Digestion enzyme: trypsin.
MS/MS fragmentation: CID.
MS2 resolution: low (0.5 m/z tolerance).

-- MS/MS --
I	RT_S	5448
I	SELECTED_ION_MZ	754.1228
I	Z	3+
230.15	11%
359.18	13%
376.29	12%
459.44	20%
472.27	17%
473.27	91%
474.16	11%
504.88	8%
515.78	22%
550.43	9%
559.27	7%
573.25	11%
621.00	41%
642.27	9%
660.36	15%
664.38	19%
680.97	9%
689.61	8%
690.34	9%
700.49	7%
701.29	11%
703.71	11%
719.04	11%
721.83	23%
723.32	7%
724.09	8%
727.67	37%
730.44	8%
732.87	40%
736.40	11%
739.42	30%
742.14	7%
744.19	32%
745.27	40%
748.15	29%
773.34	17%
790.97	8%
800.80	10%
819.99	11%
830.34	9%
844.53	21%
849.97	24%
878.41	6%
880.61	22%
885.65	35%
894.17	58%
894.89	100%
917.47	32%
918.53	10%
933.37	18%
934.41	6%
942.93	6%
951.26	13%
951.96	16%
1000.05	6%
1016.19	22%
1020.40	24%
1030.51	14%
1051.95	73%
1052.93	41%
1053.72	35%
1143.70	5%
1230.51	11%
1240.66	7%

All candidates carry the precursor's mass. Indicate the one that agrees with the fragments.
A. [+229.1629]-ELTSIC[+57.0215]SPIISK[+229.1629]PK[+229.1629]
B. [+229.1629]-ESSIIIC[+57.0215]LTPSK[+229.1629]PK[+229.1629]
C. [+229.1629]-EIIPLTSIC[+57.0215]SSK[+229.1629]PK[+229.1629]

Choice A ([+229.1629]-ELTSIC[+57.0215]SPIISK[+229.1629]PK[+229.1629]).

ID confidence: 99%
Peak labels: 894.89 [y12 2+ or b12 2+] | 473.27 [y2] | 621.00 [y7 2+] | 885.65 [b12-H2O 2+] | 917.47 [y4] | 744.19 [y9 2+] | 748.15 [prec-H2O 3+] | 1020.40 [b7] | 515.78 [y5 2+] | 844.53 [y11 2+] | 459.44 [y4 2+] | 664.38 [y8 2+] | 933.37 [b6] | 773.34 [b5] | 472.27 [b2] | 951.96 [y13 2+] | 660.36 [b4] | 1030.51 [y5] | 359.18 [b1 or y1-NH3] | 376.29 [y1] | 573.25 [b3] | 474.16 [y2 13C] | 1230.51 [b9] | 918.53 [y4 13C] | 800.80 [y10 2+] | 830.34 [y3] | 550.43 [b8-H2O 2+] | 642.27 [b4-H2O] | 1240.66 [y7] | 559.27 [b8 2+] | 934.41 [b6 13C] | 1143.70 [y6]